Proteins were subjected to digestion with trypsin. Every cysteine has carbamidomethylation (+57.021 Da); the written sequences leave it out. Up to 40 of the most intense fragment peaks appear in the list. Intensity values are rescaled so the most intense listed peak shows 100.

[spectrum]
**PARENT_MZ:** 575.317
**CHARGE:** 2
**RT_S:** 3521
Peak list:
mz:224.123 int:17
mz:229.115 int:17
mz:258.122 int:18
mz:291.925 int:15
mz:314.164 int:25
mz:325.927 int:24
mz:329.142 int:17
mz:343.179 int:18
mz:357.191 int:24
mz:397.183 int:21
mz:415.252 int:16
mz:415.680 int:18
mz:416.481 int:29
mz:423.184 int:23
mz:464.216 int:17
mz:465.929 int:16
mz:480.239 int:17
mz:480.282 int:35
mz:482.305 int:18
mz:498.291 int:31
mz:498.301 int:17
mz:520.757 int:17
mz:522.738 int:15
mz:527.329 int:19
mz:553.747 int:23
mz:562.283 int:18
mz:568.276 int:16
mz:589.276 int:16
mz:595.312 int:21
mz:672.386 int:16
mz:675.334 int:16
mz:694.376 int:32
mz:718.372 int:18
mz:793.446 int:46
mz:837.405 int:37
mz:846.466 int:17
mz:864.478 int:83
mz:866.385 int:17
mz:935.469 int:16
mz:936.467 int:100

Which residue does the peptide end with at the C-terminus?
K, lysine.

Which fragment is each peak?
480.282 y4
595.312 y5 +D
694.376 y6 +V
793.446 y7 +V
864.478 y8 +A
357.191 b3 +VWA
846.466 y8-H2O

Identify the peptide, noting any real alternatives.
VWAVVDLYGK (99%)